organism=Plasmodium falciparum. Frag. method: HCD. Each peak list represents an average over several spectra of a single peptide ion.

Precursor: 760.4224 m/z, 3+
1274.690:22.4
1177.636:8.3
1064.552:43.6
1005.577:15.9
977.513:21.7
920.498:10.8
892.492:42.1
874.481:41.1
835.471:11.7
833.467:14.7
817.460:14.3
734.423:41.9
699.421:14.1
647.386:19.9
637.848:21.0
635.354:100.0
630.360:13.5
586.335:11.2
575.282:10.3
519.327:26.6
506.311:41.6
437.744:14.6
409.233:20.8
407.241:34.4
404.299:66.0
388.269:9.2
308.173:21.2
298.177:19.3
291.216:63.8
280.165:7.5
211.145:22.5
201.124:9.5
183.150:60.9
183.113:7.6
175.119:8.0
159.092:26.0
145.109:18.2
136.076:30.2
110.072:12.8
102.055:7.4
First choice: [+144.1021]-YVVEVTGLPISGSWQDLK[+144.1021] (99%)
PTMs: an iTRAQ 4-plex tag on the N-terminus and an iTRAQ 4-plex tag on K18
Calculated mass: 2278.2453 Da
Share of listed intensity explained: 90%
Order not fixed by the main ion series: none
What each peak is:
102.06,imm E
136.08,imm Y
145.11,cleaved tag
159.09,imm W
183.11,internal VT-H2O
183.15,internal LP-CO
201.12,internal VT
211.15,internal LP
280.17,internal PIS-H2O
291.22,y1
298.18,internal PIS
308.17,b1
404.30,y2
407.24,b2
506.31,b3
519.33,y3
630.36,y4-NH3
635.35,b4
637.85,y10^2
647.39,y4
734.42,b5
817.46,b6-H2O
833.47,y5
835.47,b6
874.48,b7-H2O
892.49,b7
920.50,y6
977.51,y7
1005.58,b8
1064.55,y8
1177.64,y9
1274.69,y10